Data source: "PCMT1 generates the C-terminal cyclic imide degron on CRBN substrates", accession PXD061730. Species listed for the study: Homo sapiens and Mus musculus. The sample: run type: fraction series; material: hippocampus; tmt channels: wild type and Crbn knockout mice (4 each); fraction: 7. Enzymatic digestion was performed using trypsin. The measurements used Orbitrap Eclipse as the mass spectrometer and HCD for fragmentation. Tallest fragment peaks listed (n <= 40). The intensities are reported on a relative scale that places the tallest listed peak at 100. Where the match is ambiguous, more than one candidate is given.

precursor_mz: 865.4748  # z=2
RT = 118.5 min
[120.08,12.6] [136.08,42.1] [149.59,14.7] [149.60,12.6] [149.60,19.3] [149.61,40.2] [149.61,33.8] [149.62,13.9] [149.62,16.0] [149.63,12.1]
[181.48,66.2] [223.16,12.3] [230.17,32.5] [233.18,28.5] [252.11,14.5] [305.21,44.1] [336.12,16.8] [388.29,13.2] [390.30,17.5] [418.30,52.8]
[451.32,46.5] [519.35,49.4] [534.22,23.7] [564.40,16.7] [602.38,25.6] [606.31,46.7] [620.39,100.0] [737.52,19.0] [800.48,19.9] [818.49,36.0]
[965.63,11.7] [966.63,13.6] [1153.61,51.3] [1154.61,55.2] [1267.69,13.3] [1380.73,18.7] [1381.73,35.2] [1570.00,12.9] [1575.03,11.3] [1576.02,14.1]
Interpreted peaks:
mz,ion
451.32,y1
564.40,y2
606.31,b3
120.08,immonium F
305.21,intact tag
Peptide candidates:
#1 (+304.21)-EGDPMANFIK(+304.21) (90%)
Mods: a TMTpro tag on the N-terminus and a TMTpro tag on K10
Chemical formula: C65[13C]14H126N14[15N]4O22S
Cleavages seen: 3 of 9
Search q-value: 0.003
Precursor neutral mass: 1728.935 Da
Residues whose order the peaks leave open: E1-D3, P4-F8